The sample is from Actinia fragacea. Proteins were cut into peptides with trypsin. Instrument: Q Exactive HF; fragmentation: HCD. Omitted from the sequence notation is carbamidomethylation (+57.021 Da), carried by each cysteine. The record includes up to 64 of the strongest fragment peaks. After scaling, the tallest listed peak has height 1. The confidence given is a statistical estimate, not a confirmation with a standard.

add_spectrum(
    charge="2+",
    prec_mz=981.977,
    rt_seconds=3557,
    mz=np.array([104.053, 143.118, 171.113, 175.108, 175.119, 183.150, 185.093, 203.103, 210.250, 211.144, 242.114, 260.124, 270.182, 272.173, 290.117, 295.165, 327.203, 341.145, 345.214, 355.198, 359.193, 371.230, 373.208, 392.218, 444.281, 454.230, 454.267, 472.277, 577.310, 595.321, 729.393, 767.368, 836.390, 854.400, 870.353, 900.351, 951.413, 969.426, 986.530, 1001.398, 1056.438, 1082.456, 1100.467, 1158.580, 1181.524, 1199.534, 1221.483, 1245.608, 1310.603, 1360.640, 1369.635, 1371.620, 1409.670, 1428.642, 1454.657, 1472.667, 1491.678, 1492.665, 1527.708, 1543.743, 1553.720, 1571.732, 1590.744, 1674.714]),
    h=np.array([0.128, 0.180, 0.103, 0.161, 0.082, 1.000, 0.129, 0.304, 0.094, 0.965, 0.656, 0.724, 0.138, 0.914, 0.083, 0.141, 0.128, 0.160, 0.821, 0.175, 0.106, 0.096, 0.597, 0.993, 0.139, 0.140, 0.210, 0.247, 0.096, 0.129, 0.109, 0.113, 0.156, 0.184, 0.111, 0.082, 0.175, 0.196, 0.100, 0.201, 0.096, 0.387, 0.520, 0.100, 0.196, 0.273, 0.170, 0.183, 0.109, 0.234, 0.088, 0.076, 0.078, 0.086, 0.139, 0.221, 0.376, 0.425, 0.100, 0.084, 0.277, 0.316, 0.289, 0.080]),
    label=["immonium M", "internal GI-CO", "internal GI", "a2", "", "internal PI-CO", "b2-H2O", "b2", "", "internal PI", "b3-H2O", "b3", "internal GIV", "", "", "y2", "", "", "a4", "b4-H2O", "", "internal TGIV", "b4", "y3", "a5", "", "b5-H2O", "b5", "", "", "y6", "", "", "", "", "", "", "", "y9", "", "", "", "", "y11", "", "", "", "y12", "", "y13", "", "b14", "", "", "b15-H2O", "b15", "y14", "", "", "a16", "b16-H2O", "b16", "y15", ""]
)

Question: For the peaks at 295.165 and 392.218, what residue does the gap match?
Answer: The two peaks differ by 97.053; this matches proline (P), residue mass 97.053.

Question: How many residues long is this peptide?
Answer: Number of residues: 19.

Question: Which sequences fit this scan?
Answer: TTGIVMDSGDGVTHTVPIY (almost certain)

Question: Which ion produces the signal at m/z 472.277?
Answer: The peak at m/z 472.277 belongs to b5, i.e. the first 5 residues (TTGIV), charge 1+.